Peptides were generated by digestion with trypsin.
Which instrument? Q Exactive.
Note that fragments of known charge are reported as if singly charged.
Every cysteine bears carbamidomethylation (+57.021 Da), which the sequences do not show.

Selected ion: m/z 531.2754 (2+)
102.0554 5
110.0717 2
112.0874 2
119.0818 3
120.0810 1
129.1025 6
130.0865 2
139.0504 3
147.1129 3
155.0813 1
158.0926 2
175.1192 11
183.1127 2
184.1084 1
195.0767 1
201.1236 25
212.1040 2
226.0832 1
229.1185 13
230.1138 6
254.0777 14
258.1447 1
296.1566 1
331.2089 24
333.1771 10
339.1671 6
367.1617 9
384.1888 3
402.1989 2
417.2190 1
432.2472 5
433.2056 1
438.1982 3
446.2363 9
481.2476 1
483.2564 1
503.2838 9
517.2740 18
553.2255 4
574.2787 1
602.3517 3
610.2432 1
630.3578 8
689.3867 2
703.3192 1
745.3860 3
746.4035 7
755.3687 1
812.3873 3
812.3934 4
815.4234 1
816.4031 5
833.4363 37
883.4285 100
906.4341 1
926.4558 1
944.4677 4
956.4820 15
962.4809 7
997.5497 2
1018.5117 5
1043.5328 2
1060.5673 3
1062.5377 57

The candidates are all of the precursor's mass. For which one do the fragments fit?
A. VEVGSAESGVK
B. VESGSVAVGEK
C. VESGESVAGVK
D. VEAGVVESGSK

B, sequence VESGSVAVGEK.

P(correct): 0.99
Fragment ions:
147.1129	y1
333.1771	y3
432.2472	y4
503.2838	y5
602.3517	y6
689.3867	y7
746.4035	y8
833.4363	y9
417.2190	y9^2+
962.4809	y10
229.1185	b2
129.1025	y1-H2O
130.0865	y1-NH3
258.1447	y2-H2O
815.4234	y9-H2O
816.4031	y9-NH3
944.4677	y10-H2O
201.1236	a2
102.0554	imm E